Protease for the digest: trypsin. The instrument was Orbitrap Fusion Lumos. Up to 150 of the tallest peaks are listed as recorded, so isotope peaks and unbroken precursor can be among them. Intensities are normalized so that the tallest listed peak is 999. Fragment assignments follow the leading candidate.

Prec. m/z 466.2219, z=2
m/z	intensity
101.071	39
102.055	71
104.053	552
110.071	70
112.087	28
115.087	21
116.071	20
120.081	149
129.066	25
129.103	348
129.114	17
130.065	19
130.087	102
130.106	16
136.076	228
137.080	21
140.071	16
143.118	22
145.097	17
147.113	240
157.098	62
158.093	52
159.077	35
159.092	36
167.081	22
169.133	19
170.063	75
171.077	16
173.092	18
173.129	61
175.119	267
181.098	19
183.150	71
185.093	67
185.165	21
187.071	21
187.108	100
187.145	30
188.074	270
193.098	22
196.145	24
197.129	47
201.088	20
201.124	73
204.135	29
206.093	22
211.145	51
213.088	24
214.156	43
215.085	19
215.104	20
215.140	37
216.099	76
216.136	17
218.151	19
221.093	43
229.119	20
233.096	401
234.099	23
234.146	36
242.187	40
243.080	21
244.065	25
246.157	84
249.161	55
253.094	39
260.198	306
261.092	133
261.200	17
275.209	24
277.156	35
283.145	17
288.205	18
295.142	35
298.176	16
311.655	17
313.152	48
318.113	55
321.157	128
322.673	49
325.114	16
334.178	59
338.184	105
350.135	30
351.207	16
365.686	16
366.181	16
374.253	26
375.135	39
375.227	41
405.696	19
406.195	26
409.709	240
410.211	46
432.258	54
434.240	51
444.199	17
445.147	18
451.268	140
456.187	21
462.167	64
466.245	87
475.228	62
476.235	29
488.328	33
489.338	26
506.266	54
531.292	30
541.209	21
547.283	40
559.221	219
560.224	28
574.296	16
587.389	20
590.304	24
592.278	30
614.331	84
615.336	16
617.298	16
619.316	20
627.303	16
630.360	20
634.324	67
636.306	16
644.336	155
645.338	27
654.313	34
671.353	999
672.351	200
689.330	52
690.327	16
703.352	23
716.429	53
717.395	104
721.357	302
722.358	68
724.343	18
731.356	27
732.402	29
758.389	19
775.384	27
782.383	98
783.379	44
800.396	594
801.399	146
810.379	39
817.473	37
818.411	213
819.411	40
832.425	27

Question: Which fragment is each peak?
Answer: y1 +R 175.119; y2 +Y 338.184; y3 +L 451.268; y4 +Y 614.331; y5 +G 671.353; y6 +E 800.396; b2 +ME 261.092; b3 +G 318.113; y1-NH3 158.093; y2-NH3 321.157; y3-NH3 434.240; y6-H2O 782.383; b2-H2O 243.080; a2 233.096; internal-EG-CO 159.077; internal-EG 187.071; internal-GY-CO 193.098; internal-GY 221.093; internal-YL-CO 249.161; internal-YL 277.156; internal-GYL 334.178; internal-EGY 350.135; imm. E 102.055; imm. M 104.053; imm. R-NH3 112.087; imm. R 129.114; imm. Y 136.076; imm. Y iso1 137.080; a2 iso1 234.099; y4 iso1 615.336; y5 iso1 672.351; y6 iso1 801.399

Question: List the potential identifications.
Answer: MEGYLYR - confident, 99%

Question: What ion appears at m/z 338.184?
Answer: You are looking at y2 at m/z 338.184, which corresponds to the last 2 residues (YR), charge 1+.